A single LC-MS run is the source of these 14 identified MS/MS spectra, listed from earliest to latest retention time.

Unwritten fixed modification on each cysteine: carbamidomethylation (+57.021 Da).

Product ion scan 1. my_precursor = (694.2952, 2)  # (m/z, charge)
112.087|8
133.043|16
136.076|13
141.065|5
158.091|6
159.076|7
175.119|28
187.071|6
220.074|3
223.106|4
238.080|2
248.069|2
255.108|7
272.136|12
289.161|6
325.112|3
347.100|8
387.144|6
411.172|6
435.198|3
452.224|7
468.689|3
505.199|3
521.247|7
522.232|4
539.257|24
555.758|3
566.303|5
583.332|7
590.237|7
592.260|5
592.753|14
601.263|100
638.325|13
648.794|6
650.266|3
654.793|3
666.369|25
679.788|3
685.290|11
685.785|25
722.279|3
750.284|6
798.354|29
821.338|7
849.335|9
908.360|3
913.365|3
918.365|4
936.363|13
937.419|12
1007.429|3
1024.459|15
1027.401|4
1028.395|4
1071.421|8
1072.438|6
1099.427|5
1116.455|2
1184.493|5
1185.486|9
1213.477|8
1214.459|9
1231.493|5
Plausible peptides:
1. ADCSRCVSYNR, probability 99%
Modified residues: only the fixed ones | Elemental formula: C53H86N20O20S2
Ion assignments: 175.119 (y(1)), 289.161 (y(2)), 452.224 (y(3)), 539.257 (y(4)), 638.325 (y(5)), 798.354 (y(6)), 521.247 (y(8)++), 601.263 (y(9)++), 187.071 (b(2)), 347.100 (b(3)), 590.237 (b(5)), 849.335 (b(7)), 936.363 (b(8)), 468.689 (b(8)++), 1099.427 (b(9)), 1213.477 (b(10)), 158.091 (y(1)-NH3), 272.136 (y(2)-NH3), 435.198 (y(3)-NH3), 522.232 (y(4)-NH3), 1024.459 (y(8)-NH3), 1184.493 (y(9)-NH3), 592.260 (y(9)-H2O++), 592.753 (y(9)-NH3++), 650.266 (y(10)-NH3++), 159.076 (a(2)), 821.338 (a(7)), 685.290 (precursor-H2O++), 685.785 (precursor-NH3++), 220.074 (internal CS-CO), 248.069 (internal CS), 112.087 (imm R-NH3), 133.043 (imm C(cam)), 136.076 (imm Y)

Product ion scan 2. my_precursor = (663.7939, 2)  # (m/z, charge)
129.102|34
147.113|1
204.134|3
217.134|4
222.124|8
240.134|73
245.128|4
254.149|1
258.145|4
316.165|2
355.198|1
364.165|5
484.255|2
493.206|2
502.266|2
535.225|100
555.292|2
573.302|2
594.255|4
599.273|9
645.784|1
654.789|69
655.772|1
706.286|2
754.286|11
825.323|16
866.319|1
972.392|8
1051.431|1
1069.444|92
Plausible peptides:
1. EKPFACTECGK, probability 99%
Modified residues: only the fixed ones | Elemental formula: C55H87N15O19S2
Ion assignments: 147.113 (y(1)), 204.134 (y(2)), 364.165 (y(3)), 493.206 (y(4)), 594.255 (y(5)), 754.286 (y(6)), 825.323 (y(7)), 972.392 (y(8)), 1069.444 (y(9)), 535.225 (y(9)++), 599.273 (y(10)++), 258.145 (b(2)), 355.198 (b(3)), 502.266 (b(4)), 573.302 (b(5)), 129.102 (y(1)-H2O), 1051.431 (y(9)-H2O), 240.134 (b(2)-H2O), 484.255 (b(4)-H2O), 555.292 (b(5)-H2O), 654.789 (precursor-H2O++), 217.134 (internal PF-CO), 245.128 (internal PF), 316.165 (internal PFA), 706.286 (internal PFACTE)

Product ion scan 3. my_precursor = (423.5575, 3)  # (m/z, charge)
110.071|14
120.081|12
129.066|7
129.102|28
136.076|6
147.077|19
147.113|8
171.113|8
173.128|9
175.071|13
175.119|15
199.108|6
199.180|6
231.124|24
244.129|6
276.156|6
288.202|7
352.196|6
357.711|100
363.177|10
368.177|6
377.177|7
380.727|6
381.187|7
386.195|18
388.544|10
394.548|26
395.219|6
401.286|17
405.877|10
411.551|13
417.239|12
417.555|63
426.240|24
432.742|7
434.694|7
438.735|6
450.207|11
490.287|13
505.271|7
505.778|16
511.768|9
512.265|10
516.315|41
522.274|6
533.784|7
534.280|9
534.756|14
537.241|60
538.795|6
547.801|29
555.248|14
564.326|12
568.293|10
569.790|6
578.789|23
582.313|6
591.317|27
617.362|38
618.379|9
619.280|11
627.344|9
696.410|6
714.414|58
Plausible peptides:
1. SSDKHPTDIIR, probability 99%
Modified residues: none | Elemental formula: C53H89N17O19
Ion assignments: 175.119 (y(1)), 288.202 (y(2)), 401.286 (y(3)), 516.315 (y(4)), 617.362 (y(5)), 714.414 (y(6)), 357.711 (y(6)++), 426.240 (y(7)++), 490.287 (y(8)++), 547.801 (y(9)++), 591.317 (y(10)++), 394.548 (y(10)+++), 175.071 (b(2)), 555.248 (b(5)), 377.177 (b(7)++), 434.694 (b(8)++), 696.410 (y(6)-H2O), 417.239 (y(7)-H2O++), 538.795 (y(9)-H2O++), 582.313 (y(10)-H2O++), 537.241 (b(5)-H2O), 368.177 (b(7)-H2O++), 147.077 (a(2)), 417.555 (precursor-H2O+++), 171.113 (internal PT-CO), 199.108 (internal PT), 244.129 (internal DK), 381.187 (internal DKH), 110.071 (imm H)

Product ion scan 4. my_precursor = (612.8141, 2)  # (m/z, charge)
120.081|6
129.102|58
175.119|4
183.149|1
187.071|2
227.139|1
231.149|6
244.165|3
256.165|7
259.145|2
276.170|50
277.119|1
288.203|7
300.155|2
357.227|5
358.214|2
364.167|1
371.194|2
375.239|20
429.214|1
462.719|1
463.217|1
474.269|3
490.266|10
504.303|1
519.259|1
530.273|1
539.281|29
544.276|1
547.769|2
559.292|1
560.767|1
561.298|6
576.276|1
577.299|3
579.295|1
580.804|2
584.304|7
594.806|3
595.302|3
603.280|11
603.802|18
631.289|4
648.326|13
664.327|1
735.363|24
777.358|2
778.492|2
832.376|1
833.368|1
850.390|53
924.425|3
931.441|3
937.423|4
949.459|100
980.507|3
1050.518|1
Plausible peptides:
1. FKVDSSSGEIR, probability 99%
Modified residues: none | Elemental formula: C52H85N15O19
Ion assignments: 175.119 (y(1)), 288.203 (y(2)), 474.269 (y(4)), 561.298 (y(5)), 648.326 (y(6)), 735.363 (y(7)), 850.390 (y(8)), 949.459 (y(9)), 539.281 (y(10)++), 276.170 (b(2)), 375.239 (b(3)), 490.266 (b(4)), 577.299 (b(5)), 664.327 (b(6)), 937.423 (b(9)), 1050.518 (b(10)), 544.276 (y(5)-NH3), 832.376 (y(8)-H2O), 833.368 (y(8)-NH3), 931.441 (y(9)-H2O), 530.273 (y(10)-H2O++), 259.145 (b(2)-NH3), 357.227 (b(3)-H2O), 358.214 (b(3)-NH3), 559.292 (b(5)-H2O), 603.802 (precursor-H2O++), 187.071 (internal GE), 300.155 (internal GEI), 120.081 (imm F)

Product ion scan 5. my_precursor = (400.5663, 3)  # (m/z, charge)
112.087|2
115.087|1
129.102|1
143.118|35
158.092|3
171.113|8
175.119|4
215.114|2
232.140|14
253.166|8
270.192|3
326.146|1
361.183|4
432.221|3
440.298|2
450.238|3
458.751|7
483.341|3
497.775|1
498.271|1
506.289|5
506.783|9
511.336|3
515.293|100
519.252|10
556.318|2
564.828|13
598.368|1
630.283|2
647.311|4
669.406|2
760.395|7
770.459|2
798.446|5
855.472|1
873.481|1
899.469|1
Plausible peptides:
1. AVLRIQSAEGR, probability 99%
Modified residues: none | Elemental formula: C50H90N18O16
Ion assignments: 175.119 (y(1)), 232.140 (y(2)), 361.183 (y(3)), 432.221 (y(4)), 519.252 (y(5)), 647.311 (y(6)), 760.395 (y(7)), 458.751 (y(8)++), 515.293 (y(9)++), 564.828 (y(10)++), 171.113 (b(2)), 440.298 (b(4)), 158.092 (y(1)-NH3), 215.114 (y(2)-NH3), 630.283 (y(6)-NH3), 899.469 (y(8)-NH3), 450.238 (y(8)-NH3++), 506.289 (y(9)-H2O++), 506.783 (y(9)-NH3++), 556.318 (y(10)-NH3++), 143.118 (a(2)), 270.192 (internal LR), 511.336 (internal LRIQ), 112.087 (imm R-NH3)

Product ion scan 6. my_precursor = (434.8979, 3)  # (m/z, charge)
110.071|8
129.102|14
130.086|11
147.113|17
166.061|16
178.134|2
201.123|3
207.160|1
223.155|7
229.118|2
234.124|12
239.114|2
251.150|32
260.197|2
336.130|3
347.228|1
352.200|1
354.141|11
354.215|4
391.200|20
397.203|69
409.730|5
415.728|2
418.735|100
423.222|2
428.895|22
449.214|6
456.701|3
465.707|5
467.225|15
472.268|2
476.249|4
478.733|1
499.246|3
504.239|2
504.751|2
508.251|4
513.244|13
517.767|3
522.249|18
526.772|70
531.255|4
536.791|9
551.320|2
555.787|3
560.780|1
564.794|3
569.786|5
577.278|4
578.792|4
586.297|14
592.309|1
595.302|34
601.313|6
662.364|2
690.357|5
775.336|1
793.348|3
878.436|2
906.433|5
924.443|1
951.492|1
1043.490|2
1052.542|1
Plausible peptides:
1. IHTDERGFSLK, probability 99%
Modified residues: none | Elemental formula: C57H91N17O18
Ion assignments: 147.113 (y(1)), 260.197 (y(2)), 347.228 (y(3)), 551.320 (y(5)), 354.215 (y(6)++), 418.735 (y(7)++), 951.492 (y(8)), 476.249 (y(8)++), 1052.542 (y(9)), 526.772 (y(9)++), 595.302 (y(10)++), 397.203 (y(10)+++), 251.150 (b(2)), 352.200 (b(3)), 467.225 (b(4)), 478.733 (b(8)++), 1043.490 (b(9)), 522.249 (b(9)++), 578.792 (b(10)++), 129.102 (y(1)-H2O), 130.086 (y(1)-NH3), 409.730 (y(7)-H2O++), 517.767 (y(9)-H2O++), 586.297 (y(10)-H2O++), 449.214 (b(4)-H2O), 513.244 (b(9)-H2O++), 569.786 (b(10)-H2O++), 223.155 (a(2)), 428.895 (precursor-H2O+++), 201.123 (internal SL), 239.114 (internal HT), 336.130 (internal HTD-H2O), 354.141 (internal HTD), 110.071 (imm H)

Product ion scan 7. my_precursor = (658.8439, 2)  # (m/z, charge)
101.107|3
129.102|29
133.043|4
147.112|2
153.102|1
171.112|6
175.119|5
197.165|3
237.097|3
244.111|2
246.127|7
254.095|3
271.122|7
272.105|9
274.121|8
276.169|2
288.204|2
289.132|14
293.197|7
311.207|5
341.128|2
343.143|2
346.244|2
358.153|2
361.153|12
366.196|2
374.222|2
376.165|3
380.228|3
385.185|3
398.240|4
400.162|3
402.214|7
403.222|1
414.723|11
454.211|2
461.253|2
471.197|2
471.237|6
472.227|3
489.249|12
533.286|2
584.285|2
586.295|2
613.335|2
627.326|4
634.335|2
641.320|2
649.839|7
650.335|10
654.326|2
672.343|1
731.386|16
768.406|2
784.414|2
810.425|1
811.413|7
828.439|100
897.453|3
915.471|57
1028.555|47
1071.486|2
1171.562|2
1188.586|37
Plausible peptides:
1. KCLSPPTMNLR, probability 99%
Modified residues: only the fixed ones | Elemental formula: C55H97N17O16S2
Ion assignments: 175.119 (y(1)), 288.204 (y(2)), 533.286 (y(4)), 634.335 (y(5)), 731.386 (y(6)), 366.196 (y(6)++), 828.439 (y(7)), 414.723 (y(7)++), 915.471 (y(8)), 1028.555 (y(9)), 1188.586 (y(10)), 289.132 (b(2)), 402.214 (b(3)), 489.249 (b(4)), 586.295 (b(5)), 810.425 (y(7)-H2O), 811.413 (y(7)-NH3), 897.453 (y(8)-H2O), 1171.562 (y(10)-NH3), 271.122 (b(2)-H2O), 272.105 (b(2)-NH3), 471.237 (b(4)-H2O), 472.227 (b(4)-NH3), 101.107 (a(1)), 374.222 (a(3)), 461.253 (a(4)), 649.839 (precursor-H2O++), 650.335 (precursor-NH3++), 246.127 (internal CL-CO), 274.121 (internal CL), 343.143 (internal CLS-H2O), 361.153 (internal CLS), 654.326 (internal PPTMNL), 133.043 (imm C(cam))

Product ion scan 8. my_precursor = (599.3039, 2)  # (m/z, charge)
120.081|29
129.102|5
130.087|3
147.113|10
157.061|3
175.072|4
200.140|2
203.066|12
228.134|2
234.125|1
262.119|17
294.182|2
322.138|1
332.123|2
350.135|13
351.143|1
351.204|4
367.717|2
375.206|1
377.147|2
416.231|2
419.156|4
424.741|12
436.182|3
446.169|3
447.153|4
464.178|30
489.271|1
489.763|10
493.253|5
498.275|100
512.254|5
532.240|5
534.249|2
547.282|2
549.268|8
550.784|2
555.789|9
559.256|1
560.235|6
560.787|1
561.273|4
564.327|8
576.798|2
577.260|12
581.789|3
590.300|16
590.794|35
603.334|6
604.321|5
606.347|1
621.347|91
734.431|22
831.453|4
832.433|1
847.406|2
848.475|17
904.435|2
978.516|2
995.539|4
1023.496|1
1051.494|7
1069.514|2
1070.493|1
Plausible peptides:
1. SDFNIGGRGFK, probability 99%
Modified residues: none | Elemental formula: C53H80N16O16
Ion assignments: 147.113 (y(1)), 294.182 (y(2)), 351.204 (y(3)), 564.327 (y(5)), 621.347 (y(6)), 734.431 (y(7)), 367.717 (y(7)++), 848.475 (y(8)), 424.741 (y(8)++), 995.539 (y(9)), 498.275 (y(9)++), 555.789 (y(10)++), 203.066 (b(2)), 350.135 (b(3)), 464.178 (b(4)), 577.260 (b(5)), 847.406 (b(8)), 904.435 (b(9)), 1051.494 (b(10)), 129.102 (y(1)-H2O), 130.087 (y(1)-NH3), 604.321 (y(6)-NH3), 831.453 (y(8)-NH3), 416.231 (y(8)-NH3++), 978.516 (y(9)-NH3), 489.763 (y(9)-NH3++), 332.123 (b(3)-H2O), 446.169 (b(4)-H2O), 447.153 (b(4)-NH3), 559.256 (b(5)-H2O), 560.235 (b(5)-NH3), 175.072 (a(2)), 322.138 (a(3)), 436.182 (a(4)), 549.268 (a(5)), 1023.496 (a(10)), 590.300 (precursor-H2O++), 590.794 (precursor-NH3++), 200.140 (internal NI-CO), 228.134 (internal NI), 234.125 (internal FN-CO), 262.119 (internal FN), 377.147 (internal DFN), 120.081 (imm F)

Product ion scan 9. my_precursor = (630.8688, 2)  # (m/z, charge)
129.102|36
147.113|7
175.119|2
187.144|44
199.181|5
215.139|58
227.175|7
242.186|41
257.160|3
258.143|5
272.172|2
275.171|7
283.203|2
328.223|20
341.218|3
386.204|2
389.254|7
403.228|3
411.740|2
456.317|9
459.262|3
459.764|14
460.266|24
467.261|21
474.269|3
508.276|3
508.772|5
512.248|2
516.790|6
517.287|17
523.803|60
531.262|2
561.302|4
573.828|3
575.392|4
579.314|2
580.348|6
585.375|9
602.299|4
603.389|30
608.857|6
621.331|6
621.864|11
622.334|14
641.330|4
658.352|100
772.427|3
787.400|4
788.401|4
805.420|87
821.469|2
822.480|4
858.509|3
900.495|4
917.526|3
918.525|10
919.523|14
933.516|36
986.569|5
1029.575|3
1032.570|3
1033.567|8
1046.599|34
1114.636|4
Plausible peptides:
1. TILKFPSAQQK, probability 99%
Modified residues: none | Elemental formula: C58H97N15O16
Ion assignments: 147.113 (y(1)), 275.171 (y(2)), 403.228 (y(3)), 474.269 (y(4)), 561.302 (y(5)), 658.352 (y(6)), 805.420 (y(7)), 933.516 (y(8)), 467.261 (y(8)++), 1046.599 (y(9)), 523.803 (y(9)++), 580.348 (y(10)++), 215.139 (b(2)), 328.223 (b(3)), 456.317 (b(4)), 603.389 (b(5)), 858.509 (b(8)), 986.569 (b(9)), 1114.636 (b(10)), 129.102 (y(1)-H2O), 257.160 (y(2)-H2O), 258.143 (y(2)-NH3), 386.204 (y(3)-NH3), 641.330 (y(6)-NH3), 788.401 (y(7)-NH3), 1029.575 (y(9)-NH3), 585.375 (b(5)-H2O), 187.144 (a(2)), 575.392 (a(5)), 621.864 (precursor-H2O++), 199.181 (internal IL-CO), 227.175 (internal IL), 242.186 (internal LK), 389.254 (internal LKF), 512.248 (internal PSAQQ)

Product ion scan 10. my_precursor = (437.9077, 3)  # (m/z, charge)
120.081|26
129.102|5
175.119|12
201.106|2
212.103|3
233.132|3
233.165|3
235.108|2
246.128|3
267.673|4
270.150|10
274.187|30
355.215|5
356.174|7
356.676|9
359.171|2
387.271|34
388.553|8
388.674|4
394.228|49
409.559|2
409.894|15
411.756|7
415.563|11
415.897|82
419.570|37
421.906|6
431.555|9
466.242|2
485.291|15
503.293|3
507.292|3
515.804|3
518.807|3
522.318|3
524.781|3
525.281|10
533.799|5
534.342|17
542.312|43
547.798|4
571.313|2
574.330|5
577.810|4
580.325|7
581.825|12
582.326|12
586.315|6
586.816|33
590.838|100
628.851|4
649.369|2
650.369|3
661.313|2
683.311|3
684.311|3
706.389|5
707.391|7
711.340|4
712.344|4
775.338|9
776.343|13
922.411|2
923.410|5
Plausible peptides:
1. MPNFLGLHRAR, probability 99%
Modified residues: none | Elemental formula: C58H94N20O13S
Ion assignments: 175.119 (y(1)), 355.215 (y(6)++), 411.756 (y(7)++), 485.291 (y(8)++), 542.312 (y(9)++), 590.838 (y(10)++), 394.228 (y(10)+++), 533.799 (y(9)-NH3++), 582.326 (y(10)-NH3++), 524.781 (b(9)-H2O++), 201.106 (a(2)), 359.171 (internal PNF), 120.081 (imm F)

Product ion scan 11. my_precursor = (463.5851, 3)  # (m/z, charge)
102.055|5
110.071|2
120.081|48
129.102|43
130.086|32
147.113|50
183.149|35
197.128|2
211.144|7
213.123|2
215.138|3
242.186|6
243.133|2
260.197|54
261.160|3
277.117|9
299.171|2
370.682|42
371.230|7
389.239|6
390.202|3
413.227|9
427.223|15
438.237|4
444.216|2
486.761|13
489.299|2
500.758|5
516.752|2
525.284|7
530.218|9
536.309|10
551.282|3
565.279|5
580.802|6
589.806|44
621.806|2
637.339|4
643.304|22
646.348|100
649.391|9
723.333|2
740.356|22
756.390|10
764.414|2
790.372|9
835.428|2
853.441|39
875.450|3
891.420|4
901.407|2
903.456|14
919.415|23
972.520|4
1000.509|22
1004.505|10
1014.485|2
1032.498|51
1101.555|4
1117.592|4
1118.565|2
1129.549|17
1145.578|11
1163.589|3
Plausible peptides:
1. PLEREDLFELK, probability 99%
Modified residues: none | Elemental formula: C63H101N15O20
Ion assignments: 147.113 (y(1)), 260.197 (y(2)), 389.239 (y(3)), 536.309 (y(4)), 649.391 (y(5)), 764.414 (y(6)), 525.284 (y(8)++), 589.806 (y(9)++), 646.348 (y(10)++), 211.144 (b(2)), 740.356 (b(6)), 370.682 (b(6)++), 853.441 (b(7)), 427.223 (b(7)++), 1000.509 (b(8)), 500.758 (b(8)++), 1129.549 (b(9)), 565.279 (b(9)++), 129.102 (y(1)-H2O), 130.086 (y(1)-NH3), 242.186 (y(2)-H2O), 371.230 (y(3)-H2O), 875.450 (y(7)-H2O), 580.802 (y(9)-H2O++), 637.339 (y(10)-H2O++), 723.333 (b(6)-NH3), 835.428 (b(7)-H2O), 183.149 (a(2)), 972.520 (a(8)), 1101.555 (a(9)), 215.138 (internal LE-CO), 243.133 (internal LE), 261.160 (internal LF), 277.117 (internal FE), 390.202 (internal LFE), 530.218 (internal ERED), 102.055 (imm E), 120.081 (imm F)

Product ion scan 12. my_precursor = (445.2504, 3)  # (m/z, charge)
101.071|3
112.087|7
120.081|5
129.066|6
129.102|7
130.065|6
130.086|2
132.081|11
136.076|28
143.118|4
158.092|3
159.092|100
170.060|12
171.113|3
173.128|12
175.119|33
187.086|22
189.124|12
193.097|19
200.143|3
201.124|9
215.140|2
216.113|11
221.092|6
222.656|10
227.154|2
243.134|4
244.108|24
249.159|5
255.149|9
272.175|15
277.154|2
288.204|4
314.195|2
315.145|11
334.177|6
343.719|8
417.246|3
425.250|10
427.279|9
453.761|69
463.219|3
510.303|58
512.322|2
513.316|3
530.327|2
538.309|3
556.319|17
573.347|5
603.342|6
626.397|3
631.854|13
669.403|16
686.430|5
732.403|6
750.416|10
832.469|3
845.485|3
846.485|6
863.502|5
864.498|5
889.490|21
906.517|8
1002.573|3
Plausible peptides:
1. AGWIGYLELRR, probability 99%
Modified residues: none | Elemental formula: C62H96N18O15
Ion assignments: 175.119 (y(1)), 222.656 (y(3)++), 573.347 (y(4)), 686.430 (y(5)), 343.719 (y(5)++), 425.250 (y(6)++), 906.517 (y(7)), 453.761 (y(7)++), 510.303 (y(8)++), 603.342 (y(9)++), 631.854 (y(10)++), 129.066 (b(2)), 315.145 (b(3)), 158.092 (y(1)-NH3), 314.195 (y(2)-NH3), 427.279 (y(3)-NH3), 556.319 (y(4)-NH3), 669.403 (y(5)-NH3), 832.469 (y(6)-NH3), 889.490 (y(7)-NH3), 1002.573 (y(8)-NH3), 101.071 (a(2)), 143.118 (internal IG-CO), 171.113 (internal IG), 193.097 (internal GY-CO), 215.140 (internal LE-CO), 216.113 (internal GW-CO), 221.092 (internal GY), 243.134 (internal LE), 244.108 (internal GW), 249.159 (internal YL-CO), 277.154 (internal YL), 334.177 (internal IGY), 463.219 (internal GYLE), 512.322 (internal LELR), 112.087 (imm R-NH3), 136.076 (imm Y), 159.092 (imm W)

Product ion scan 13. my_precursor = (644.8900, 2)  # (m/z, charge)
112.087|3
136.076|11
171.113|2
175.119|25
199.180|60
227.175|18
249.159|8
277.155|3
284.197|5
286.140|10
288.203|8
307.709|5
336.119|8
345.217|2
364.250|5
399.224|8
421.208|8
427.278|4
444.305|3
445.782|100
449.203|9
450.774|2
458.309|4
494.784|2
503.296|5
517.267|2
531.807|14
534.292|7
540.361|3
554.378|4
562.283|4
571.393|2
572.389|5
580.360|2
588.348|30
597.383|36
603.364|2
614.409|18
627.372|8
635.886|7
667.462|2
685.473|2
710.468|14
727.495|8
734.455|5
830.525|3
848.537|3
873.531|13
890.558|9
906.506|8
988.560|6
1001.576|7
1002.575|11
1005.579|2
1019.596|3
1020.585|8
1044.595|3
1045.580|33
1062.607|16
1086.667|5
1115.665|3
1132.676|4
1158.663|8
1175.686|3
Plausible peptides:
1. LLGDYIGIRLR, probability 99%
Modified residues: none | Elemental formula: C59H101N17O15
Ion assignments: 175.119 (y(1)), 288.203 (y(2)), 444.305 (y(3)), 614.409 (y(5)), 307.709 (y(5)++), 727.495 (y(6)), 364.250 (y(6)++), 890.558 (y(7)), 445.782 (y(7)++), 1005.579 (y(8)), 503.296 (y(8)++), 1062.607 (y(9)), 531.807 (y(9)++), 1175.686 (y(10)), 588.348 (y(10)++), 227.175 (b(2)), 284.197 (b(3)), 399.224 (b(4)), 562.283 (b(5)), 1001.576 (b(9)), 427.278 (y(3)-NH3), 540.361 (y(4)-NH3), 597.383 (y(5)-NH3), 710.468 (y(6)-NH3), 873.531 (y(7)-NH3), 988.560 (y(8)-NH3), 494.784 (y(8)-NH3++), 1044.595 (y(9)-H2O), 1045.580 (y(9)-NH3), 1158.663 (y(10)-NH3), 199.180 (a(2)), 534.292 (a(5)), 635.886 (precursor-H2O++), 171.113 (internal LG), 249.159 (internal YI-CO), 277.155 (internal YI), 286.140 (internal LGD), 336.119 (internal GDY), 449.203 (internal LGDY), 112.087 (imm R-NH3), 136.076 (imm Y)

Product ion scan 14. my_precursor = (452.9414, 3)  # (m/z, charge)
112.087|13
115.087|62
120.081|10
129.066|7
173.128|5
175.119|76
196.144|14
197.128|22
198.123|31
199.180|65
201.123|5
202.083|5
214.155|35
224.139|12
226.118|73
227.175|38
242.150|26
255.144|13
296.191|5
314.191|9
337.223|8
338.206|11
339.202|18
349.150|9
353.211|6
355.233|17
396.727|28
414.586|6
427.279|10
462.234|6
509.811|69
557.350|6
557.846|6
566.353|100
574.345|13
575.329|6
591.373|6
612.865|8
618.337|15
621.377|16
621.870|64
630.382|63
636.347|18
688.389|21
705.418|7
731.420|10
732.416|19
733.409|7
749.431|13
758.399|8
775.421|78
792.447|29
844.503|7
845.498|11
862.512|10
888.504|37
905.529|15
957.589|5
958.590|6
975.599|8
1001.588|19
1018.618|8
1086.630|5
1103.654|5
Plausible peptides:
1. PQLLISNFIRR, probability 99%
Modified residues: none | Elemental formula: C62H105N19O15
Ion assignments: 175.119 (y(1)), 591.373 (y(4)), 296.191 (y(4)++), 705.418 (y(5)), 353.211 (y(5)++), 792.447 (y(6)), 396.727 (y(6)++), 905.529 (y(7)), 1018.618 (y(8)), 509.811 (y(8)++), 566.353 (y(9)++), 630.382 (y(10)++), 226.118 (b(2)), 339.202 (b(3)), 314.191 (y(2)-NH3), 427.279 (y(3)-NH3), 574.345 (y(4)-NH3), 688.389 (y(5)-NH3), 775.421 (y(6)-NH3), 888.504 (y(7)-NH3), 1001.588 (y(8)-NH3), 557.350 (y(9)-H2O++), 621.377 (y(10)-H2O++), 621.870 (y(10)-NH3++), 198.123 (a(2)), 173.128 (internal IS-CO), 199.180 (internal LL-CO), 201.123 (internal IS), 202.083 (internal SN), 214.155 (internal QL-CO), 227.175 (internal LL), 242.150 (internal QL), 349.150 (internal SNF), 355.233 (internal QLL), 462.234 (internal ISNF), 112.087 (imm R-NH3), 120.081 (imm F), 557.846 (y(9)-H2O++ iso1)

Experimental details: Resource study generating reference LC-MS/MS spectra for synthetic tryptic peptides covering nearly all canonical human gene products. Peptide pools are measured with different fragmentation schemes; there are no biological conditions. Fragmentation technique: HCD. Sample: chemically synthesised peptides.